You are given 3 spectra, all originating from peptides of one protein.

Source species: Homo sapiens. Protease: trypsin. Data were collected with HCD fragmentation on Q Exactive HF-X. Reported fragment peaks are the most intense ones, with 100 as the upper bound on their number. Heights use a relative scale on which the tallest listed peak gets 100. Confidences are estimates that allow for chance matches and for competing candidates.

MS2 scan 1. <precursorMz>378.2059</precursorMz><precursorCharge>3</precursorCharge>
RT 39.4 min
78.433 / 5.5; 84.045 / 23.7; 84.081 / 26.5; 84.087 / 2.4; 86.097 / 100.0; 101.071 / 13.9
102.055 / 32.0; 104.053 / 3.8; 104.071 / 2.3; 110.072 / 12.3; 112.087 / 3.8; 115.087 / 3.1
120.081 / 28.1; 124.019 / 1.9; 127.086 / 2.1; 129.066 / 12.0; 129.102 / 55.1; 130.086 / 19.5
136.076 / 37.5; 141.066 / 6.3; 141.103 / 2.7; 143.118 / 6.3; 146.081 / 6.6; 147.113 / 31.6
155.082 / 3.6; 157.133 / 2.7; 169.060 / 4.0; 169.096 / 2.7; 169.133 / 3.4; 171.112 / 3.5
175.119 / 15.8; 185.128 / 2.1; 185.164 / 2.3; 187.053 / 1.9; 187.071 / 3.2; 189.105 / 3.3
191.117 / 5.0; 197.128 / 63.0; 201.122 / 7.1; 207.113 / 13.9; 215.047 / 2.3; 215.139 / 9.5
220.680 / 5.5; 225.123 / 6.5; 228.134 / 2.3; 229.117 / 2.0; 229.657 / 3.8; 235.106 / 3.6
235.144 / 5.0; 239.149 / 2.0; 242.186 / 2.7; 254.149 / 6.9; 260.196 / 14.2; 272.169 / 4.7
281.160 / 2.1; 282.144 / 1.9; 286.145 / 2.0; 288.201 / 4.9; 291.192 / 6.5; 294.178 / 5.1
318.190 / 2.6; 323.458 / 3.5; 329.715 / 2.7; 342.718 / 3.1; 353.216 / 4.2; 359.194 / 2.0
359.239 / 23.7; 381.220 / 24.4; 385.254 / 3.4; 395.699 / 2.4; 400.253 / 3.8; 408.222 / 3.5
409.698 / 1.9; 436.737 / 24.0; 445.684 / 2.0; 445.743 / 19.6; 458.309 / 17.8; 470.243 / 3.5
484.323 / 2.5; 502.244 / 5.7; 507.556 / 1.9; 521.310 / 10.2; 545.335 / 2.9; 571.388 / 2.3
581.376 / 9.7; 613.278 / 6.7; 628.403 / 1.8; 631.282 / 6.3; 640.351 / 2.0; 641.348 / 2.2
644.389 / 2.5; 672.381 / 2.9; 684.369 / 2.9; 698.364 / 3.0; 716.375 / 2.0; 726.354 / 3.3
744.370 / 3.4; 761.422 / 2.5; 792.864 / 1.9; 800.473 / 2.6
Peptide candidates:
#1 ELECIREIK (0.99)
Assigned peaks: imm(E-H2O) at 84.05; imm(K-NH3) at 84.08; imm(L/I) at 86.10; a1 at 102.06; imm(R-NH3) at 112.09; y1-H2O at 129.10; y1-NH3 at 130.09; y1 at 147.11; a2 at 215.14; b2-H2O at 225.12; y2-H2O at 242.19; y2 at 260.20; y5^2 at 329.72; y6^2 at 381.22; y7-H2O^2 at 436.74; y7^2 at 445.74; internal ECIR at 502.24; y4 at 545.34; a6 at 716.38; b6-H2O at 726.35; b6 at 744.37

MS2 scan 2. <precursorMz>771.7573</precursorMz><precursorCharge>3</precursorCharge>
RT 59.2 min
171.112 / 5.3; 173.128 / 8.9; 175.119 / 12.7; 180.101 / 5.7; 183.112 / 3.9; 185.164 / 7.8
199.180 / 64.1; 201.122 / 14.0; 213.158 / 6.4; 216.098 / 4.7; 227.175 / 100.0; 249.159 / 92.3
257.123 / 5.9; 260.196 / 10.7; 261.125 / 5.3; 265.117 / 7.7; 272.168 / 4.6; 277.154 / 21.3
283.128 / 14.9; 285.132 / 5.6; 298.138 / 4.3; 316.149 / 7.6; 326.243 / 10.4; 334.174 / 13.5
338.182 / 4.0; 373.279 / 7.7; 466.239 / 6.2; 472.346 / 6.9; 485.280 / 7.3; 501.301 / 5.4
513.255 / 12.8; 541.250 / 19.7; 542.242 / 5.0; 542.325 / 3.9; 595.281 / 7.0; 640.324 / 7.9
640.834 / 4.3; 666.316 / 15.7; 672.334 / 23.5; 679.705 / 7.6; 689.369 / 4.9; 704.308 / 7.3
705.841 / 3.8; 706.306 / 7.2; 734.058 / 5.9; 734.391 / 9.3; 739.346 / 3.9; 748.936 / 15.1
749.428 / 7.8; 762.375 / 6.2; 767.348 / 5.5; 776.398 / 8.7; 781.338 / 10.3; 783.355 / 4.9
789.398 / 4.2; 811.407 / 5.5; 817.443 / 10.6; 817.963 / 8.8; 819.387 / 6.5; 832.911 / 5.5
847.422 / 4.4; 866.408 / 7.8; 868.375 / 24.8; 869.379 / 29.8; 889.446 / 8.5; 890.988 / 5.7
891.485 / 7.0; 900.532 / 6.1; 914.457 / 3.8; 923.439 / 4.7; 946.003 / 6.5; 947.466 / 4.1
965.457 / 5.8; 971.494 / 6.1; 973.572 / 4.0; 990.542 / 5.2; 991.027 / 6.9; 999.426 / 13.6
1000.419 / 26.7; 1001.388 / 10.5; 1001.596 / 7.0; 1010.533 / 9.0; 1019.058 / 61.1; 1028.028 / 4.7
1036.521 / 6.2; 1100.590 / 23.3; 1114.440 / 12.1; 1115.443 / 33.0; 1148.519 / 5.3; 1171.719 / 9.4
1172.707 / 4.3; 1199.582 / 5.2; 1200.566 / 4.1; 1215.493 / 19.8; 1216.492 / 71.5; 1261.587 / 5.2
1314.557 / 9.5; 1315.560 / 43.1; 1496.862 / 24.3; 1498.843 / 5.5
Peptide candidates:
#1 LYGAQFHPEVGLTENGKVILK (0.99)
Assigned peaks: a2 at 249.16; internal GAQ at 257.12; y2 at 260.20; b2 at 277.15; internal VIL at 326.24; b3 at 334.17; y3 at 373.28; y4 at 472.35; y9^2 at 501.30; y19^3 at 679.71; y20^3 at 734.06; y20^3 13C at 734.39; y14^2 at 748.94; b8 at 914.46; y18^2 at 990.54; y9 at 1001.60; y19-NH3^2 at 1010.53; y19^2 at 1019.06; y20^2 at 1100.59; b11 at 1199.58; y14 at 1496.86

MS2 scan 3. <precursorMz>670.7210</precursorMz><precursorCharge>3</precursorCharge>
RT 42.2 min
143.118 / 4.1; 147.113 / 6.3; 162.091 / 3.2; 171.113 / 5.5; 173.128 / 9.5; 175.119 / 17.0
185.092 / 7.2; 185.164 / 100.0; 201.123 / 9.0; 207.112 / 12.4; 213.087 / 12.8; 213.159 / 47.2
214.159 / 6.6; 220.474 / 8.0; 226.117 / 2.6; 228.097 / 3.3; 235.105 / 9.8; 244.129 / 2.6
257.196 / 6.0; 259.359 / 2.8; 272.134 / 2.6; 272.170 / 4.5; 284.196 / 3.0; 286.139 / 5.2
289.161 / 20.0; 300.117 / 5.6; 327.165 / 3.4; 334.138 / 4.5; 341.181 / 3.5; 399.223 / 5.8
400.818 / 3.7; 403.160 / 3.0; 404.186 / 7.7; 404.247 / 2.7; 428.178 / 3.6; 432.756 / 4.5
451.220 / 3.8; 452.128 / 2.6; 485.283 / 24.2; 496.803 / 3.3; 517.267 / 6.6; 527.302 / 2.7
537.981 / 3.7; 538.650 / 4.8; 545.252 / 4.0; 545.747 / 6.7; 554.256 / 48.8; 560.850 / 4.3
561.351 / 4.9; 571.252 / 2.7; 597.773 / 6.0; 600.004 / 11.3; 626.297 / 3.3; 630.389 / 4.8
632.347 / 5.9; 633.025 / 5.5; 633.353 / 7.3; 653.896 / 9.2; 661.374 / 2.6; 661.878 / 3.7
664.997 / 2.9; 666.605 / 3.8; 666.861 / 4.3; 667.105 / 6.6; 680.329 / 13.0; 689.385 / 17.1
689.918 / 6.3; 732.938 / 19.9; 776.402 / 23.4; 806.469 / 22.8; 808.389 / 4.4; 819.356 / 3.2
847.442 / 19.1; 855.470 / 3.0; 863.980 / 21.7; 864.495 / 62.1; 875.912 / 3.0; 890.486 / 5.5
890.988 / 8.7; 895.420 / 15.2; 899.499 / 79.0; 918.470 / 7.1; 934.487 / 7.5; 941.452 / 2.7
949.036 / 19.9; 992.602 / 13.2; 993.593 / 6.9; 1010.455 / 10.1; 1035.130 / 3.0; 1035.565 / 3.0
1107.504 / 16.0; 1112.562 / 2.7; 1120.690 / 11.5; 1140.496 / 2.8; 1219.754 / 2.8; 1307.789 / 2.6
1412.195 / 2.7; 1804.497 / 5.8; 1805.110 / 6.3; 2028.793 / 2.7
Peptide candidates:
#1 IVADFSASVKKPHTLLQR (0.99)
Assigned peaks: internal VA-CO at 143.12; internal VA at 171.11; y1 at 175.12; a2 at 185.16; b2 at 213.16; internal KK at 257.20; b3 at 284.20; internal VAD at 286.14; internal ADF at 334.14; b4 at 399.22; y7^2 at 432.76; y8^2 at 496.80; y9^2 at 560.85; y9^2 13C at 561.35; y16^3 at 600.00; y5 at 630.39; y17^3 at 633.03; y11^2 at 653.90; y13^2 at 732.94; y14^2 at 806.47; y15-NH3^2 at 855.47; y15^2 at 863.98; y7 at 864.50; y16-H2O^2 at 890.49; y16-NH3^2 at 890.99; y16^2 at 899.50; y17^2 at 949.04; y8 at 992.60; y9 at 1120.69; y10 at 1219.75
Likely interfering peptide: FSPDSQYIDNR (2+), giving b2 at 235.11; y2 at 289.16; y3 at 404.19; y6 at 808.39; y7 at 895.42; y8 at 1010.46; y9 at 1107.50

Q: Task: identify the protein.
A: GMP synthase [glutamine-hydrolyzing] (GMPS, P49915).

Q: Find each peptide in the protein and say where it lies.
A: LYGAQFHPEVGLTENGKVILK (184-204), ELECIREIK (223-231), IVADFSASVKKPHTLLQR (468-485).

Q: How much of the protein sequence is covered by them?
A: Covered residues: 48/693 (7%).